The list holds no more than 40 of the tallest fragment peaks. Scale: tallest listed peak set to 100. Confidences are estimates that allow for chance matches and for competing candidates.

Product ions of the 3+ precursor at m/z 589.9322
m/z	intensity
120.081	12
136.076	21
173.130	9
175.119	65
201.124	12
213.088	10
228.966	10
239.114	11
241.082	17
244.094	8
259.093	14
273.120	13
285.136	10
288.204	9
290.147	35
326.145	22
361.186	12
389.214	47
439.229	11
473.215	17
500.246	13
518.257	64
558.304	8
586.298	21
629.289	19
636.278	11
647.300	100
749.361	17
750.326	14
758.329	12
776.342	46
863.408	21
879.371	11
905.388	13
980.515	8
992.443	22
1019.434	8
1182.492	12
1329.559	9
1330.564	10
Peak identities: 175.12 is y1, 290.15 is y2, 389.21 is y3, 518.26 is y4, 647.30 is y5, 776.34 is y6, 905.39 is y7, 1019.43 is y8, 1182.49 is y9, 1329.56 is y10, 201.12 is b2, 439.23 is b4, 586.30 is b5, 749.36 is b6, 863.41 is b7, 992.44 is b8, 273.12 is y2-NH3, 500.25 is y4-H2O, 629.29 is y5-H2O, 758.33 is y6-H2O, 173.13 is a2, 558.30 is a5, 239.11 is internal-TH, 241.08 is internal-EE-H2O, 244.09 is internal-NE, 259.09 is internal-EE, 285.14 is internal-HF, 326.15 is internal-STH, 473.22 is internal-STHF, 120.08 is imm(F), 136.08 is imm(Y), 1330.56 is y10 iso1
Likeliest peptide: ISTHFYNEEEEVDR
Probability: 99%
Theoretical neutral mass: 1766.7748 Da
Intensity explained: 89%
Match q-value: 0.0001

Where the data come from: Experimental condition: organism: Metallosphaera javensis; material: whole cells; treatment: none (host monoculture). Digestion of the proteins employed trypsin. Instrument: Orbitrap Exploris 480, HCD.